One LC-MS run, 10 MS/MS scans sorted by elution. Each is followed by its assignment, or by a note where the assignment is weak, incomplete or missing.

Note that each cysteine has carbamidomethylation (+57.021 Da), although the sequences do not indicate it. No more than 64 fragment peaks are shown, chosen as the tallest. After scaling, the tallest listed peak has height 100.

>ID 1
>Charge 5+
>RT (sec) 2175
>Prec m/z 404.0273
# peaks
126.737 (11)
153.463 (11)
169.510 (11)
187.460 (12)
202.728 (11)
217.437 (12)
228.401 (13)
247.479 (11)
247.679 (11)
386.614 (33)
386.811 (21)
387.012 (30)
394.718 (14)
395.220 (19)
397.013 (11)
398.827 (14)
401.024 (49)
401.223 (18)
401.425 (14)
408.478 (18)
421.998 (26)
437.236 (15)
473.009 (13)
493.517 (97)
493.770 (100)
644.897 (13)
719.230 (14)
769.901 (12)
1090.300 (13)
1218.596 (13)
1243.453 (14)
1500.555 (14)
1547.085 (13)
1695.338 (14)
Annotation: no ion series assigned
Top hit: not identified

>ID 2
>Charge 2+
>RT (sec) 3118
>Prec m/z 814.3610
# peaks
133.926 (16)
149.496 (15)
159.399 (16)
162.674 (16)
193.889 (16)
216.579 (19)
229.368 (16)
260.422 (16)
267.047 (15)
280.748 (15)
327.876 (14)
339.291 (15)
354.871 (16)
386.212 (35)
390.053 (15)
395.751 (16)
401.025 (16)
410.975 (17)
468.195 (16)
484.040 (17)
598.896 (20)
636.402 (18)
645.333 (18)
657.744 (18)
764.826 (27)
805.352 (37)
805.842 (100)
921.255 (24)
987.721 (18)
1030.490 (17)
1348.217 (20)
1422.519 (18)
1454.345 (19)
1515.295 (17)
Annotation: no ion series assigned
Top hit: no reliable match

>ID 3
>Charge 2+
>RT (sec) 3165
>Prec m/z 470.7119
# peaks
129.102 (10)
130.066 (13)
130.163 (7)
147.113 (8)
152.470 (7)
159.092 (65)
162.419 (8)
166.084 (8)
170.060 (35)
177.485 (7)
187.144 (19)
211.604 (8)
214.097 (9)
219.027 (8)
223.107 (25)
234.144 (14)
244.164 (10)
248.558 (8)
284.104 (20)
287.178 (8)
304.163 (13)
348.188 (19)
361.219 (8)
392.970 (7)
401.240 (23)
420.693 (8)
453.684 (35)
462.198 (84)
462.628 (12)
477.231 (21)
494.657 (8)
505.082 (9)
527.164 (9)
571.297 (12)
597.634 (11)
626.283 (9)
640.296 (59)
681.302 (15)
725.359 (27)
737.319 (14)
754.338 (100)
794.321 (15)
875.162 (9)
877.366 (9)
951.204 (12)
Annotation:
m/z 147.113: y1
m/z 234.144: y2
m/z 348.188: y3
m/z 477.231: y4
m/z 640.296: y5
m/z 754.338: y6
m/z 129.102: y1-H2O
m/z 737.319: y6-NH3
m/z 284.104: b2-NH3
m/z 462.198: p-NH3++
m/z 159.092: imm. W
Top hit: WNYENSK
Conf.: very strong
Modified residues: none; Elemental formula: C42H57N11O14; Bonds covered: 6 of 6; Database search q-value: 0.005; Protein: Mitochondrial outer membrane protein OM45 (OM45, P16547); Protein positions: 305-311

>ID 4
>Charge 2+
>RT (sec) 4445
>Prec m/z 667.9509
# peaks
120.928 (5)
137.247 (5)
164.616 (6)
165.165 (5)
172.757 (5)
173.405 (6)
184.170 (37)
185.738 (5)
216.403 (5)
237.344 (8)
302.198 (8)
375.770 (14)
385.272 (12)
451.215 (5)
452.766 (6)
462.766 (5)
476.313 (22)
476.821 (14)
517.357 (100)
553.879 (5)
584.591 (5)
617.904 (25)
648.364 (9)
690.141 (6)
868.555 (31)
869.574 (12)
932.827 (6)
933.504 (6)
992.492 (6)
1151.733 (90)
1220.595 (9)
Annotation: no ion series assigned
Top hit: unidentified

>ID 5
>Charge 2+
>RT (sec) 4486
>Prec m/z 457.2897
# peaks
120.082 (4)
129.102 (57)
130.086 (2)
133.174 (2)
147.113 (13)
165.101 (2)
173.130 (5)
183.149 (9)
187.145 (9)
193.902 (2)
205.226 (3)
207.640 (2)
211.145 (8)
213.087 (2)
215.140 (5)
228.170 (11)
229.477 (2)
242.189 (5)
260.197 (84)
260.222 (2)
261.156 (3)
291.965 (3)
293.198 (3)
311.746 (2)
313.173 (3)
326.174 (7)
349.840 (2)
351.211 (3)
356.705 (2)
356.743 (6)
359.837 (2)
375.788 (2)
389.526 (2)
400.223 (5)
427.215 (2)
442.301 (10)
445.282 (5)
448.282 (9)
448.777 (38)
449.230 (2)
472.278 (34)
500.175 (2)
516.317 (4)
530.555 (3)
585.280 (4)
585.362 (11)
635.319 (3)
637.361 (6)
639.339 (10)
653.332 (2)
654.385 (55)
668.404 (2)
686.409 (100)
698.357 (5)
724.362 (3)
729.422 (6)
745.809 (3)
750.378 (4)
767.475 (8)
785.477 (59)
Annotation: no ion series assigned
Top hit: none found

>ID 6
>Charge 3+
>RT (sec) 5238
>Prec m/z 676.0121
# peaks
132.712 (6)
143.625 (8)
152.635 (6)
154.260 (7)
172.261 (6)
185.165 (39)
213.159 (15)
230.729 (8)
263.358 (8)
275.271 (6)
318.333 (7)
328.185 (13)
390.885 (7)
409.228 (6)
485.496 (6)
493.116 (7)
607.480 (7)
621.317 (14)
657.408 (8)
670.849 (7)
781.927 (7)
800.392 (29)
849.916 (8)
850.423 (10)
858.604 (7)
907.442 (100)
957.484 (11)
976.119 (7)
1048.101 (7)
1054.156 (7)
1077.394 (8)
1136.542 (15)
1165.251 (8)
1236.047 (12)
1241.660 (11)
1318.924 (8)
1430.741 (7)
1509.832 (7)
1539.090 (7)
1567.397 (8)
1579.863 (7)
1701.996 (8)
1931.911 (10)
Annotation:
m/z 621.317: y10++
m/z 800.392: y13++
m/z 849.916: y14++
m/z 907.442: y15++
m/z 213.159: b2
m/z 328.185: b3
m/z 185.165: a2
m/z 850.423: y14++ M+1
Top hit: LVDVTEQPHANNKGLYK[Succinyl]
Conf.: moderate
Not ruled out: LVDVTEQPHANNK[Succinyl]GLYK - very weak
These differ only in where the modification sits.

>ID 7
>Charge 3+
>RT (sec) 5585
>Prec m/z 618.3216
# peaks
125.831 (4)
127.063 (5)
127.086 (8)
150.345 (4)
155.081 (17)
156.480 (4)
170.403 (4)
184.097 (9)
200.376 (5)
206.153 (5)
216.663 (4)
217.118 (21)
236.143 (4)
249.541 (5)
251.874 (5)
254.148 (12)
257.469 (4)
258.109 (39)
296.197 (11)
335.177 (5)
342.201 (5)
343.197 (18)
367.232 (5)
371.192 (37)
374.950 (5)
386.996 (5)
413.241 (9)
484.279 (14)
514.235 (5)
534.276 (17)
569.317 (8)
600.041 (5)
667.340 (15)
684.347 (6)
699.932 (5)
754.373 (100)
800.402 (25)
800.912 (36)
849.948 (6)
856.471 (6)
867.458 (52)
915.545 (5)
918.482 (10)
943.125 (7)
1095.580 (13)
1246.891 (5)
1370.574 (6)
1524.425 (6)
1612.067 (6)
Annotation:
m/z 918.482: y7
m/z 800.402: y12++
m/z 849.948: y13++
m/z 155.081: b2
m/z 254.148: b3
m/z 236.143: b3-H2O
m/z 127.086: a2
Top hit: GPVPENLK[Succinyl]PLM[Oxidation]EEKR
Conf.: weak
Not ruled out: GPVPENLKPLM[Oxidation]EEK[Succinyl]R - very weak
These differ only in where the modification sits.

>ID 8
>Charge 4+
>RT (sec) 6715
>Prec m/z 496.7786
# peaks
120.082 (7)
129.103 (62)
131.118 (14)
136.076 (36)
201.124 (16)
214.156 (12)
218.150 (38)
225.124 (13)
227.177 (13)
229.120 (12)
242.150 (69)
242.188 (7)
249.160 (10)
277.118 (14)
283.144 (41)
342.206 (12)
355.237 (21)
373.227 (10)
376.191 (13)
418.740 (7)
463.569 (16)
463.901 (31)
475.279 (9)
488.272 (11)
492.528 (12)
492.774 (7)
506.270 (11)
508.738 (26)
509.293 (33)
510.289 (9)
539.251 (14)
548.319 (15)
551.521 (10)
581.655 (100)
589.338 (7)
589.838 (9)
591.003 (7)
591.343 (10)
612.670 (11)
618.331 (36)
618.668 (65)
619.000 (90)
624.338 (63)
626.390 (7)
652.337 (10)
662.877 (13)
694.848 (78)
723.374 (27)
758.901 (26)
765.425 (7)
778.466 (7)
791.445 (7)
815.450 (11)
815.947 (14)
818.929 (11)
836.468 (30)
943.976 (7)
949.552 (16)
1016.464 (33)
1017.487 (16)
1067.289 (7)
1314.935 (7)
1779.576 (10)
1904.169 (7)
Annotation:
m/z 218.150: y2
m/z 1016.464: y8
m/z 508.738: y8++
m/z 694.848: y11++
m/z 463.569: y11+++
m/z 758.901: y12++
m/z 506.270: y12+++
m/z 815.450: y13++
m/z 581.655: y14+++
m/z 624.338: y15+++
m/z 242.150: b2
m/z 355.237: b3
m/z 626.390: b10++
m/z 475.279: b12+++
m/z 129.103: y1-H2O
m/z 201.124: y2-NH3
m/z 225.124: b2-NH3
m/z 214.156: a2
m/z 492.528: p-NH3++++
m/z 227.177: internal LL
m/z 242.188: internal LK
m/z 373.227: internal KPF
m/z 120.082: imm. F
m/z 492.774: p-NH3++++ M+1
m/z 815.947: y13++ M+1
Top hit: LQLLKPFKPWDGK[Succinyl]DAK
Conf.: very strong
Modified residues: succinylation on K13; Elemental formula: C94H146N22O25; Bonds covered: 9 of 15; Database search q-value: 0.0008; Protein: Aconitate hydratase, mitochondrial (ACO1, P19414); Protein positions: 562-577

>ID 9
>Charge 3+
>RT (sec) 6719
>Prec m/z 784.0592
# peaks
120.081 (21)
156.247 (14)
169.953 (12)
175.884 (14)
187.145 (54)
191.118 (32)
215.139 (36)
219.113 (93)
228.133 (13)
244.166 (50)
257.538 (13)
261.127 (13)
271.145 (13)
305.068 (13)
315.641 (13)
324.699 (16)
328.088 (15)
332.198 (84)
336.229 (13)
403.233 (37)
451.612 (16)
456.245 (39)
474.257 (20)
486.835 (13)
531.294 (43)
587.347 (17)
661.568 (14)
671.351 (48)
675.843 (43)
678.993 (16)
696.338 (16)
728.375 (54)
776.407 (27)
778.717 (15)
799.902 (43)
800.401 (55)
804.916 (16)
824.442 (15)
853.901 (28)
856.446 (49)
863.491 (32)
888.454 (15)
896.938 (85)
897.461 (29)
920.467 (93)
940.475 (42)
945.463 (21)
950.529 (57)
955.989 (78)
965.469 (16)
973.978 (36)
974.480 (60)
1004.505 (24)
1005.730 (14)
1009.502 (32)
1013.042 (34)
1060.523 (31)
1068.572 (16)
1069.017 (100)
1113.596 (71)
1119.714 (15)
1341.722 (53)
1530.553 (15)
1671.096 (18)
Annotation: no ion series assigned
Top hit: unassigned

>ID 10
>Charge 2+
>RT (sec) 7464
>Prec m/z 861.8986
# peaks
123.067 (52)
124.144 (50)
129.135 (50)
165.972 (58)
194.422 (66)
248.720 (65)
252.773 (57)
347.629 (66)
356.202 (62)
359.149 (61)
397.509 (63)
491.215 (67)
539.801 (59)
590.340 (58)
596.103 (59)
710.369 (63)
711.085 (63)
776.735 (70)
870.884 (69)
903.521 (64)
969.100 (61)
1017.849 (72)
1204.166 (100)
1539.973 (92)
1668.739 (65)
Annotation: no ion series assigned
Top hit: no confident match

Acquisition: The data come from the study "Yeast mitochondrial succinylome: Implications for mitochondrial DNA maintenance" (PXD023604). This one is from Saccharomyces cerevisiae. The study maps lysine succinylation of proteins in purified mitochondria of Saccharomyces cerevisiae. Mitoplasts from wild type and an LSC1 deletion strain (succinyl-CoA ligase subunit) were analysed in biological triplicates, with anti-succinyllysine enrichment and a protein background aliquot. Sample details: material: mitochondria (mitoplasts); genotype: wild type; extract: anti-succinyllysine enrichment. Enzyme: trypsin. Setup: LTQ Orbitrap Elite, HCD.